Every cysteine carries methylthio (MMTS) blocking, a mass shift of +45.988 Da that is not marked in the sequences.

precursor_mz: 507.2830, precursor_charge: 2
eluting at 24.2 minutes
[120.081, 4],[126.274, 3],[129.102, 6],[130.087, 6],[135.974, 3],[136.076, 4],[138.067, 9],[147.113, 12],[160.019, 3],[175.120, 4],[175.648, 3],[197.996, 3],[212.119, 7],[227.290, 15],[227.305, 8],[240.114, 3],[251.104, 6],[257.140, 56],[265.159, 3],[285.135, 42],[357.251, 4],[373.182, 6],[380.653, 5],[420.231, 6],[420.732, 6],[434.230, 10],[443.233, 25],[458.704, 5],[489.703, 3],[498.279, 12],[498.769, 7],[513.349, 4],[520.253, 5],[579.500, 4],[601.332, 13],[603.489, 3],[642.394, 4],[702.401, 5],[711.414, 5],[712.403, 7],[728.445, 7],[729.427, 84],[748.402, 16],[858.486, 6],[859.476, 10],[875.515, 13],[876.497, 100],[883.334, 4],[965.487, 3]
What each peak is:
147.113,y1 +K
357.251,y3 +PI
513.349,y4 +R
642.394,y5 +Q[Deamidated]
729.427,y6 +S
876.497,y7 +F
285.135,b2 +HF
434.230,b7 2+
129.102,y1-H2O
130.087,y1-NH3
711.414,y6-H2O
712.403,y6-NH3
858.486,y7-H2O
859.476,y7-NH3
257.140,a2
498.279,prec-H2O 2+
498.769,prec-NH3 2+
373.182,internal SQ[Deamidated]R
520.253,internal FSQ[Deamidated]R
120.081,immonium F
Interpretation: HFSQ[Deamidated]RPIK - fairly high, 90%
PTMs: deamidation on Q4
Molecular formula: C46H72N14O12
Error: +5.9 ppm
Intensity explained: 67%
Neutral mass: 1012.551 Da

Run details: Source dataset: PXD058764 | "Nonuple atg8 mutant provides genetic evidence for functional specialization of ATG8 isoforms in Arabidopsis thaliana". Organism: Arabidopsis thaliana. Sample details: strain: Col-0; material: seedlings, 7-day-old; extract: streptavidin pull-down of biotinylated proteins, on-bead trypsin digest. enzyme=trypsin. Recorded with HCD fragmentation (instrument: Orbitrap Exploris 480).